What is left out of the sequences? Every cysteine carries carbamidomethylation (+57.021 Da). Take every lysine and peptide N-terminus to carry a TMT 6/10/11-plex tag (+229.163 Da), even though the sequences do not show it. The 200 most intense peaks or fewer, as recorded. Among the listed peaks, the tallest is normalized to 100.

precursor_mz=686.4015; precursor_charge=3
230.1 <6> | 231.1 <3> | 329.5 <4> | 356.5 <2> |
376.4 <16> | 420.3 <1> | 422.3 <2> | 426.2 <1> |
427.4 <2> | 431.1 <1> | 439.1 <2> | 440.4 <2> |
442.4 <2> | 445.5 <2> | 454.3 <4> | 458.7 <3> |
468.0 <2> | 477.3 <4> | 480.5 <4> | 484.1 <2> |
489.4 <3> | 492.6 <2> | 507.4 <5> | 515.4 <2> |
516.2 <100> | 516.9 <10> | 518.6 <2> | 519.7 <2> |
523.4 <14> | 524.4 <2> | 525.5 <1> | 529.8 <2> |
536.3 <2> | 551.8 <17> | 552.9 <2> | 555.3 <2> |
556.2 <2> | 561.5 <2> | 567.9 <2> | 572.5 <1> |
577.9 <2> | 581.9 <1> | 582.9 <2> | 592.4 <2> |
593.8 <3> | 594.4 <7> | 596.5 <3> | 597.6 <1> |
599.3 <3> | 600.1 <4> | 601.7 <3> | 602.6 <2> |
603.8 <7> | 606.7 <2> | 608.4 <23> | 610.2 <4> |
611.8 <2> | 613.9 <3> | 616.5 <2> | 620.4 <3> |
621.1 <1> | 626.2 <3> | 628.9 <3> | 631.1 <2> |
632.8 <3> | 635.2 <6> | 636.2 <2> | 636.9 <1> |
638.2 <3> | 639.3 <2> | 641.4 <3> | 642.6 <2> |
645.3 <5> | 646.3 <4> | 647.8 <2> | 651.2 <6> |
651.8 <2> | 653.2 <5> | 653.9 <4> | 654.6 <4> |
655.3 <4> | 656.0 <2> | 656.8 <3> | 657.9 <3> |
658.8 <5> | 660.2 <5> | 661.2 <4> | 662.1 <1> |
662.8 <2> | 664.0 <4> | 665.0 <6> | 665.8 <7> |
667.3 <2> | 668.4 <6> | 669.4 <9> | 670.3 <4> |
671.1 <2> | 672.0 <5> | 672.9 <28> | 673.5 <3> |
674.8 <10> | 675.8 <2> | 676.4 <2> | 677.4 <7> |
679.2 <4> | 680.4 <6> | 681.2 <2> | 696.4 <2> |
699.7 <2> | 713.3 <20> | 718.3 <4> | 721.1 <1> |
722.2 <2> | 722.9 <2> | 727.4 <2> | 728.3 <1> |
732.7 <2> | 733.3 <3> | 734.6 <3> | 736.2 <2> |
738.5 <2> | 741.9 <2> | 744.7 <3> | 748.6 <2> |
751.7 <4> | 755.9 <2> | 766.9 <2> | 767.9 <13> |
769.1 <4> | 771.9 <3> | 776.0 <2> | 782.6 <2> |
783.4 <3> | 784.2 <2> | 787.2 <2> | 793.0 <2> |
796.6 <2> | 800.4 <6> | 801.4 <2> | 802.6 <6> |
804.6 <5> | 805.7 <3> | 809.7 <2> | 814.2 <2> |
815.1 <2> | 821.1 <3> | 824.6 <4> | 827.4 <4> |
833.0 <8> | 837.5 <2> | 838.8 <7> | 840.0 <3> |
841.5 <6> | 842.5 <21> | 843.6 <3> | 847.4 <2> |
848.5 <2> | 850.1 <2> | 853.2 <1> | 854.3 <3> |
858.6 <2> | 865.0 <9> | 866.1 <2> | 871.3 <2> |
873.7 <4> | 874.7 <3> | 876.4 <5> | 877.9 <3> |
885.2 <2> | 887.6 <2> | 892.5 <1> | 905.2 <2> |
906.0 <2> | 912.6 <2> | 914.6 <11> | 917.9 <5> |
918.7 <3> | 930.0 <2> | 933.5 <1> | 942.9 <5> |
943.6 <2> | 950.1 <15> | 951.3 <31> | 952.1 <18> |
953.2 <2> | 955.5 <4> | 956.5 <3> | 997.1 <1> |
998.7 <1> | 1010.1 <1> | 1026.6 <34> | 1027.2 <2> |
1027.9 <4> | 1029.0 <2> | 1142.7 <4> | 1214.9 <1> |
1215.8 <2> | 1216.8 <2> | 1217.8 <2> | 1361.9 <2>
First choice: VTKEDAIEW[+3.9949]FK, probability 90%
Modifications: oxidation to kynurenine on W9
Mass error: +0.7 ppm
Share of listed intensity explained: 34%
Backbone bonds with an ion: 7 of 10
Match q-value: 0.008
Source protein: 60S ribosomal protein L11 (PAPYR_9402, A0ABQ8UFL0)
Taxon: Paratrimastix pyriformis
Observed mass: 2056.183 Da
Ion assignments: 376.4: y1, 516.2: b5++, 523.4: y2, 524.4: y2 13C, 551.8: b6++, 608.4: b7++, 672.9: b8++, 713.3: y3, 767.9: b9++, 842.5: y4, 843.6: y4 13C, 865.0: y10++, 955.5: y5, 956.5: y5 13C, 1026.6: y6

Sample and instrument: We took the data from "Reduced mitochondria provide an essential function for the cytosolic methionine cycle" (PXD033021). The sample is from Paratrimastix pyriformis. The sample: material: cells; tmt channels: differential centrifugation subcellular fractions (LOPIT). The peptides result from digestion with trypsin. The peptide ions were fragmented by CID; the mass spectrometer was Orbitrap Fusion. The fragment scans are low resolution (about ±0.5 m/z).